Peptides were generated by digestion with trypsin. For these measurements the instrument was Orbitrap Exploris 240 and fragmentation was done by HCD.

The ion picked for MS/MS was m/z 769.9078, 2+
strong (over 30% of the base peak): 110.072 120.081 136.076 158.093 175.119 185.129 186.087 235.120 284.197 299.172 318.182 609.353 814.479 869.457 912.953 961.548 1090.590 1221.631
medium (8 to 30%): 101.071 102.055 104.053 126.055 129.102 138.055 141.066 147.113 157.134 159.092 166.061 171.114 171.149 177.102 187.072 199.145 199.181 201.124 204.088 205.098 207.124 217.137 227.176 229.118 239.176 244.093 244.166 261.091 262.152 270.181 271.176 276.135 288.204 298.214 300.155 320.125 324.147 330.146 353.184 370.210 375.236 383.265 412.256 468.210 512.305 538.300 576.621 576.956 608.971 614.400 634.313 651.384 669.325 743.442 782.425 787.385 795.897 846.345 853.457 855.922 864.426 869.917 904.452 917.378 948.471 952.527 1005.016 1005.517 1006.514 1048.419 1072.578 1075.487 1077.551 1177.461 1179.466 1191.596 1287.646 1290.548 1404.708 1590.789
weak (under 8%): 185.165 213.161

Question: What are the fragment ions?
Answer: y1 +R 175.119; y2 +L 288.204; y5 +NLV 614.400; y6 +E 743.442; y7 +A 814.479; y8 +F 961.548; y9 +E 1090.590; y10 +M 1221.631; b2 +GF 205.098; b3 +I 318.182; y1-NH3 158.093; y2-NH3 271.176; y9-H2O 1072.578; a2 177.102; imm. E 102.055; imm. M 104.053; imm. F 120.081

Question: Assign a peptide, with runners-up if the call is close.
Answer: GFIMEFAENLVLR (very strong)

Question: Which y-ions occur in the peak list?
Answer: y1, y2, y5, y6, y7, y8, y9 and y10.

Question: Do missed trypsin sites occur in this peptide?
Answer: The peptide contains none.